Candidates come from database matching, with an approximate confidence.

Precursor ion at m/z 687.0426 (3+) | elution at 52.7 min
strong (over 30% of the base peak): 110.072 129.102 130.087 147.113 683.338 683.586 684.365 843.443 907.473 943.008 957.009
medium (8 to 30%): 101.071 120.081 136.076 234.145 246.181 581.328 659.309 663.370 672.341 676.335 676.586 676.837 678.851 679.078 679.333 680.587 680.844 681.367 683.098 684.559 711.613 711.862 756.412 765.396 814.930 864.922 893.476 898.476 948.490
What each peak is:
101.071	imm. Q
129.102	y1-H2O+
130.087	y1-NH3+
147.113	y1+
246.181	y2+
581.328	y11++
681.367	prec-NH3+++
765.396	b14++
814.930	b15++
843.443	b16++
898.476	b8+
907.473	b17++
948.490	b18-NH3++
957.009	b18++
Candidates:
1) SGQIRNLESARVSMVGQVK, probability 90%
Molecular formula: C85H151N29O28S; Calculated mass: 2058.1004 Da; Mass error: +2.7 ppm; Explained intensity: 42%; Bond coverage: 6 of 18; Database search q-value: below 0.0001; Species: Mus musculus; Residues whose order the peaks leave open: S1-E8, S9-M14

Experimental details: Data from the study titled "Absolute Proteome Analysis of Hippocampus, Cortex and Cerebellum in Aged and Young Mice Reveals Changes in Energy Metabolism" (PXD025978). Source species: Mus musculus. Sample details: strain: C57BL/10J; extract: SDS lysate, MED FASP LysC and trypsin digest. Protein cleavage by trypsin. Instrument: Q Exactive HF (fragmentation by HCD).